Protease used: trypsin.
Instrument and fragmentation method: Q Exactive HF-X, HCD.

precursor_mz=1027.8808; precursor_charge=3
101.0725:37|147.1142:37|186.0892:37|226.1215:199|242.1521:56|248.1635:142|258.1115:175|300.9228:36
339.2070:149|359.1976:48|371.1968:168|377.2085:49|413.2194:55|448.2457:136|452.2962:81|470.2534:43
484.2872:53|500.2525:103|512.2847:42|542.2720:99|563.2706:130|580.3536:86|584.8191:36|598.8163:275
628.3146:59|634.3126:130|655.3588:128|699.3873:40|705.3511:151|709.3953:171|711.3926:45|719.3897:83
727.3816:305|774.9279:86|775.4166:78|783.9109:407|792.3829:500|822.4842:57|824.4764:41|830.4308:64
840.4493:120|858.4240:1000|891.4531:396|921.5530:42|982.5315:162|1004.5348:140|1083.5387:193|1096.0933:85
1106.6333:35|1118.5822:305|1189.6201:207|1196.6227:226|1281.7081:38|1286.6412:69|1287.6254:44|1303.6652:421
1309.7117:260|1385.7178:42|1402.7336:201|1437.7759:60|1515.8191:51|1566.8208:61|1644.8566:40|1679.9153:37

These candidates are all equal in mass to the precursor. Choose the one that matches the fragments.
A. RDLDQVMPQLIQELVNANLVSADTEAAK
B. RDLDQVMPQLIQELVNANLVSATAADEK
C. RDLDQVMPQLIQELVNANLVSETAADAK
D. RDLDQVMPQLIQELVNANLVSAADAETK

D, i.e. RDLDQVMPQLIQELVNANLVSAADAETK. b and y ions matched in the spectrum: 29 for A, 29 for B, 28 for C and 33 for D.

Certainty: secure
Peak labels:
101.0725 → imm Q
147.1142 → y1
186.0892 → NA internal
226.1215 → PQ internal
242.1521 → QL internal
248.1635 → y2
258.1115 → QE internal
339.2070 → PQL internal
359.1976 → y3-H2O
371.1968 → IQE internal
377.2085 → y3
413.2194 → NANL internal
448.2457 → y4
500.2525 → b4
542.2720 → b9 2+
563.2706 → y5
580.3536 → PQLIQ internal
598.8163 → b10 2+
628.3146 → b5
634.3126 → y6
655.3588 → b11 2+
699.3873 → a6
705.3511 → y7
709.3953 → PQLIQE internal
719.3897 → b12 2+
727.3816 → b6
783.9109 → b13 2+
792.3829 → y8
830.4308 → a7
840.4493 → b14 2+
858.4240 → b7
891.4531 → y9
982.5315 → b17 2+
1004.5348 → y10
1083.5387 → b9
1096.0933 → b19 2+
1118.5822 → y11
1189.6201 → y12
1196.6227 → b10
1281.7081 → a11
1286.6412 → y13-NH3
1303.6652 → y13
1309.7117 → b11
1385.7178 → y14-NH3
1402.7336 → y14
1437.7759 → b12
1515.8191 → y15
1566.8208 → b13
1644.8566 → y16